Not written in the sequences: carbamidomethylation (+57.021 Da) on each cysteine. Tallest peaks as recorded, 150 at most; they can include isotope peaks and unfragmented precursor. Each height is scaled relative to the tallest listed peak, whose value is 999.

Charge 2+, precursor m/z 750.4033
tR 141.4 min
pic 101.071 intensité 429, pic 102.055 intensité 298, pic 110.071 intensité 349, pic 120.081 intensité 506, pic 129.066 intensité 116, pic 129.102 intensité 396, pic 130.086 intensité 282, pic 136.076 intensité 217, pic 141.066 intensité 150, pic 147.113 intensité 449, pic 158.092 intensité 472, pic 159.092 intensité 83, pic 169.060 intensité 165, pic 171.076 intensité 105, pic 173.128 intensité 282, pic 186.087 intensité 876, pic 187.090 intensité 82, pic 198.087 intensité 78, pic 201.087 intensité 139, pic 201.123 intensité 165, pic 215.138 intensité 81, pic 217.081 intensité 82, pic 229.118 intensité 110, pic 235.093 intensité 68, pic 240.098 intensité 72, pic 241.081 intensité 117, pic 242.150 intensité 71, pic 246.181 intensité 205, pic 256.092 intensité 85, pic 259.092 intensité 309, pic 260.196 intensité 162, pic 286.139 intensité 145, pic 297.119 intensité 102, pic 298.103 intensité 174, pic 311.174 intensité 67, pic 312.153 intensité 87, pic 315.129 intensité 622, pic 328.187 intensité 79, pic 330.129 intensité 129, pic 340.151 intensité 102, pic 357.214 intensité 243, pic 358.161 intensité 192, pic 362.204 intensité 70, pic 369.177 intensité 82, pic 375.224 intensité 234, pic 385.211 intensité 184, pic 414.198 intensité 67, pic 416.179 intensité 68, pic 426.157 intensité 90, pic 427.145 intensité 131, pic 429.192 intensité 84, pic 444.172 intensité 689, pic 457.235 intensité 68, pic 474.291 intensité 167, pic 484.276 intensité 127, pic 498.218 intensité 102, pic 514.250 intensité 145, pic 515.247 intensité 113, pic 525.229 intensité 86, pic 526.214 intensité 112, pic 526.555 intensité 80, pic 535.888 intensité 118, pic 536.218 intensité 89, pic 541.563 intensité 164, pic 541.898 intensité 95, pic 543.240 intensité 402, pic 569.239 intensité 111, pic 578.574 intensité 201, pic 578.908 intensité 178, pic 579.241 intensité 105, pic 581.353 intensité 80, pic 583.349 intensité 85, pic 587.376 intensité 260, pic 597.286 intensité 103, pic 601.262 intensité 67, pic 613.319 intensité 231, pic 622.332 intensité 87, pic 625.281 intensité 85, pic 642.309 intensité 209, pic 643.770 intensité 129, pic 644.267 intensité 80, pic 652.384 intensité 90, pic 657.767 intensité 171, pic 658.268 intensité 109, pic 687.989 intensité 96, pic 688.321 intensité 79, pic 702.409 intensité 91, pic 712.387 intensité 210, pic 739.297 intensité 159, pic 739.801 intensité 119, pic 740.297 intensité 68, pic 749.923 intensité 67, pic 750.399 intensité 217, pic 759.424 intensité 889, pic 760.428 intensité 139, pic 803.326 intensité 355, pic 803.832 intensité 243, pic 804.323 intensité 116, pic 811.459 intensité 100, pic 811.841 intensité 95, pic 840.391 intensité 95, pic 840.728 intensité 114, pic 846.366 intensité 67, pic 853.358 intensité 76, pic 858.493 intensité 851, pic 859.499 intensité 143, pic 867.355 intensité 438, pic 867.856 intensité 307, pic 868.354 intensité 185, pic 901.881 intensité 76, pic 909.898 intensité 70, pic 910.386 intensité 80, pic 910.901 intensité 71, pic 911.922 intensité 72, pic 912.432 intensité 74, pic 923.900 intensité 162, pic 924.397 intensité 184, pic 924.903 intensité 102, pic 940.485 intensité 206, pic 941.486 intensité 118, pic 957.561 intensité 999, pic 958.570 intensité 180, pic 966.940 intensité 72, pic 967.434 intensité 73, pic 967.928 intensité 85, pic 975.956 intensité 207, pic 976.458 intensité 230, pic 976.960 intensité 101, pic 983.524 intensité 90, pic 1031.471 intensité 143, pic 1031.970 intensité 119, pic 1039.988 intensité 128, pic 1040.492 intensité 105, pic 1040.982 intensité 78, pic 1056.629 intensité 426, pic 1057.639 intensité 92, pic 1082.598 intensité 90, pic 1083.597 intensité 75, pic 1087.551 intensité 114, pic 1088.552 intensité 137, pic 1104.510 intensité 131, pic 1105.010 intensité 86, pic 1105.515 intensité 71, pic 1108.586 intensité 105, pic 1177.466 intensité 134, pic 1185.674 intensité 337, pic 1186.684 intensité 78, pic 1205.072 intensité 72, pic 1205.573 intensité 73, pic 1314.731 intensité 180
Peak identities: y1 at 147.113, y2 at 246.181, y3 at 375.224, y4 at 474.291, y5 at 587.376, y6 at 702.409, y7 at 759.424, y8 at 858.493, y9 at 957.561, y10 at 1056.629, y11 at 1185.674, b2 at 186.087, b3 at 315.129, b4 at 444.172, b5 at 543.240, b6 at 642.309, y1-H2O at 129.102, y1-NH3 at 130.086, y3-H2O at 357.214, b2-NH3 at 169.060, b3-H2O at 297.119, b3-NH3 at 298.103, b4-H2O at 426.157, b4-NH3 at 427.145, b5-H2O at 525.229, b5-NH3 at 526.214, b6-NH3 at 625.281, a2 at 158.092, a4 at 416.179, a5 at 515.247, precursor 2+ at 750.399, int. AE at 201.087, int. EV-CO at 201.123, int. EV at 229.118, int. EE-H2O at 241.081, int. EE at 259.092, int. GDL at 286.139, int. EVV at 328.187, int. AEE at 330.129, int. EEV-H2O at 340.151, int. EEV at 358.161, int. VGDL at 385.211, Imm-E at 102.055, b2 M+1 at 187.090, y7 M+1 at 760.428, y8 M+1 at 859.499, y9 M+1 at 958.570, y10 M+1 at 1057.639, y11 M+1 at 1186.684
Assignment: NAEEVVVGDLVEVK (secure)
Modifications: none | Elemental formula: C65H110N16O24 | Matched intensity: 50% | Cleavages seen: 12 of 13 | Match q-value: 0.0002 | Cleavage: one end was not made by the enzyme

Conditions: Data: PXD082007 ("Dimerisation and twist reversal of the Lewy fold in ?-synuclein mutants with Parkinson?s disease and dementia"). Source organism: Homo sapiens. Experimental condition: material: brain; extract: sarkosyl-insoluble fraction; method: label-free LC-MS/MS, Q Exactive Plus. The peptides come from proteins digested with trypsin. Fragmentation was carried out by HCD.